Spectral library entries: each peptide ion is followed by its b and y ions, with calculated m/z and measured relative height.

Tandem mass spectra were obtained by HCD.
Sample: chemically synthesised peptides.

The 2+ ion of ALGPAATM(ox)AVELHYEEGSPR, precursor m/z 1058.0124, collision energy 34
(1028.51 16) [b11] | (582.32 15) [b7] | (481.28 13) [b6] | (410.24 79) [b5] | (339.20 14) [b4] | (272.17 32) [y2] | (242.15 19) [b3] | (185.13 10) [b2] |
(175.12 100) [y1]

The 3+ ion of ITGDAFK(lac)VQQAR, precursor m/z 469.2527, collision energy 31
(1134.59 1) [y9] | (1032.54 1) [b9] | (1019.56 3) [y8] | (948.53 10) [y7] | (904.48 5) [b8] | (805.41 6) [b7] | (801.46 29) [y6] | (646.83 4) [y11++] |
(616.32 2) [b11++] | (605.29 10) [b6] | (601.34 100) [y5] | (596.31 4) [y10++] | (580.80 1) [b10++] | (502.27 99) [y4] | (474.77 4) [y7++] | (458.22 18) [b5] |
(403.21 4) [b7++] | (401.23 12) [y6++] | (387.19 3) [b4] | (374.21 35) [y3] | (251.64 1) [y4++] | (246.16 18) [y2] | (215.14 24) [b2] | (175.12 49) [y1]

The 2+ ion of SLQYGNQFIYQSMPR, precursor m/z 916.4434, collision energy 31
(1631.76 4) [y13] | (1503.70 28) [y12] | (1342.64 17) [b11] | (1340.64 48) [y11] | (1283.62 19) [y10] | (1214.58 5) [b10] | (1169.58 19) [y9] | (1041.52 51) [y8] |
(938.44 16) [b8] | (894.45 49) [y7] | (781.37 69) [y6] | (752.36 21) [y12++] | (670.82 5) [y11++] | (663.31 1) [b6] | (642.31 5) [y10++] | (618.30 35) [y5] |
(549.27 25) [b5] | (492.25 8) [b4] | (490.24 57) [y4] | (329.18 69) [b3] | (272.17 66) [y2] | (201.12 74) [b2] | (175.12 100) [y1]

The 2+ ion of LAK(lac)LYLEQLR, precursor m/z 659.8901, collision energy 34
(1205.69 6) [y9] | (1134.65 20) [y8] | (934.54 74) [y7] | (821.45 100) [y6] | (658.39 30) [y5] | (567.83 3) [y8++] | (545.30 16) [y4] | (498.33 4) [b4] |
(416.26 9) [y3] | (385.24 57) [b3] | (288.20 7) [y2] | (185.13 10) [b2] | (175.12 29) [y1]

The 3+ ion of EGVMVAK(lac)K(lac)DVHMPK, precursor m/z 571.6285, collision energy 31
(1197.63 16) [y9] | (1126.59 9) [y8] | (1102.54 1) [b9] | (987.52 1) [b8] | (926.48 24) [y7] | (792.42 3) [y13++] | (787.40 2) [b7] | (763.91 1) [y12++] |
(726.36 19) [y6] | (714.37 21) [y11++] | (669.84 1) [b11++] | (648.85 45) [y10++] | (611.33 10) [y5] | (599.32 100) [y9++] | (563.80 43) [y8++] | (512.26 11) [y4] |
(494.26 1) [b8++] | (463.74 6) [y7++] | (417.18 4) [b4] | (394.20 3) [b7++] | (375.21 29) [y3] | (286.14 37) [b3] | (256.64 1) [y4++] | (244.17 82) [y2] |
(187.07 57) [b2] | (147.11 38) [y1]

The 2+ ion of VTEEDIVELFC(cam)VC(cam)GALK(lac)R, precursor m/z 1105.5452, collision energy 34
(1751.88 14) [y14] | (1335.61 10) [b11] | (616.38 28) [y5] | (574.24 50) [b5] | (559.36 13) [y4] | (488.32 16) [y3] | (459.21 25) [b4] | (375.24 14) [y2] |
(330.17 100) [b3] | (201.12 39) [b2] | (175.12 74) [y1]

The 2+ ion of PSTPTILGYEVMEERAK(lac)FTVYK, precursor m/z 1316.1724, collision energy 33
(1267.65 12) [y21++] | (710.41 79) [b7] | (657.36 8) [y5] | (597.32 100) [b6] | (510.29 61) [y4] | (484.24 12) [b5] | (383.19 37) [b4] | (286.14 24) [b3] |
(185.09 66) [b2] | (147.11 41) [y1]

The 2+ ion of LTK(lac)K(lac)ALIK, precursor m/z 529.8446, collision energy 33
(945.60 86) [y7] | (844.55 100) [y6] | (799.49 10) [b6] | (686.41 20) [b5] | (644.43 80) [y5] | (615.37 5) [b4] | (473.30 49) [y7++] | (444.32 28) [y4] |
(422.78 18) [y6++] | (373.28 19) [y3] | (260.20 52) [y2] | (215.14 33) [b2] | (147.11 72) [y1]

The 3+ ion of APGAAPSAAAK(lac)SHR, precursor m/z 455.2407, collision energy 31
(1195.62 2) [y12] | (1138.60 5) [y11] | (996.52 11) [y9] | (899.47 8) [y8] | (812.44 8) [y7] | (765.39 3) [b10] | (741.40 22) [y6] | (694.35 9) [b9] |
(670.36 36) [y5] | (646.84 5) [y13++] | (623.31 4) [b8] | (599.33 37) [y4] | (598.31 33) [y12++] | (595.30 8) [b13++] | (552.28 16) [b7] | (534.28 19) [y10++] |
(498.76 80) [y9++] | (406.72 23) [y7++] | (399.21 39) [y3] | (368.19 21) [b5] | (335.69 2) [y5++] | (297.16 30) [b4] | (226.12 24) [b3] | (175.12 100) [y1] |
(169.10 45) [b2]

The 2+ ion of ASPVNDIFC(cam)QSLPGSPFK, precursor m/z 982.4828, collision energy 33
(1708.84 1) [y15] | (1609.77 8) [y14] | (1495.72 5) [y13] | (1380.70 6) [y12] | (1332.63 1) [b12] | (1267.61 31) [y11] | (1132.51 1) [b10] | (1120.55 15) [y10] |
(960.51 6) [y9] | (832.46 11) [y8] | (745.42 8) [y7] | (697.35 2) [b7] | (632.34 100) [y6] | (584.27 2) [b6] | (535.29 4) [y5] | (478.27 7) [y4] |
(469.24 2) [b5] | (391.23 27) [y3] | (355.20 4) [b4] | (294.18 7) [y2] | (256.13 6) [b3] | (159.08 1) [b2] | (147.11 6) [y1]

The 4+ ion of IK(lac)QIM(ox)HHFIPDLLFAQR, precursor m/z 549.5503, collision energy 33
(1236.66 16) [b9] | (1123.57 6) [b8] | (976.50 4) [b7] | (837.96 1) [b13++] | (781.41 9) [b12++] | (747.45 3) [y6] | (724.87 41) [b11++] | (634.37 14) [y5] |
(618.83 32) [b9++] | (562.29 27) [b8++] | (521.28 100) [y4] | (521.28 100) [b12+++] | (488.76 7) [b7++] | (442.27 3) [b3] | (374.21 44) [y3] | (326.17 11) [b7+++] |
(317.69 2) [y5++] | (314.21 10) [b2] | (303.18 10) [y2] | (261.15 6) [y4++] | (175.12 12) [y1]

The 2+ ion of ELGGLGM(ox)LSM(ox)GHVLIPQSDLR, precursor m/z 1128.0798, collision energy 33
(1581.84 1) [y14] | (1540.79 3) [b15] | (1468.76 3) [y13] | (1427.70 3) [b14] | (1381.73 2) [y12] | (1314.62 2) [b13] | (1234.69 9) [y11] | (1215.55 2) [b12] |
(1177.67 5) [y10] | (1040.61 9) [y9] | (941.54 17) [y8] | (893.45 1) [y16++] | (828.46 14) [y7] | (715.37 100) [y6] | (674.32 1) [b7] | (618.32 2) [y5] |
(589.34 1) [y10++] | (490.26 2) [y4] | (403.23 1) [y3] | (357.18 2) [b4] | (300.16 1) [b3] | (288.20 29) [y2] | (243.13 1) [b2] | (175.12 7) [y1]

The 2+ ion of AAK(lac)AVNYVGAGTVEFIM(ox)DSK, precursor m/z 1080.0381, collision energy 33
(1369.67 15) [y13] | (1270.60 34) [y12] | (1142.54 14) [y10] | (885.40 21) [y7] | (790.41 23) [b7] | (756.36 18) [y6] | (513.30 19) [b5] | (496.21 35) [y4] |
(414.23 49) [b4] | (343.20 100) [b3] | (234.14 11) [y2] | (147.11 21) [y1]

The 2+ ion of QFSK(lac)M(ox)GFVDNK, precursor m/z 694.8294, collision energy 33
(1113.52 16) [y9] | (1026.49 17) [y8] | (826.38 18) [y7] | (679.34 61) [y6] | (622.32 8) [y5] | (475.25 15) [y4] | (376.18 43) [y3] | (276.13 21) [b2] |
(261.16 100) [y2] | (147.11 86) [y1]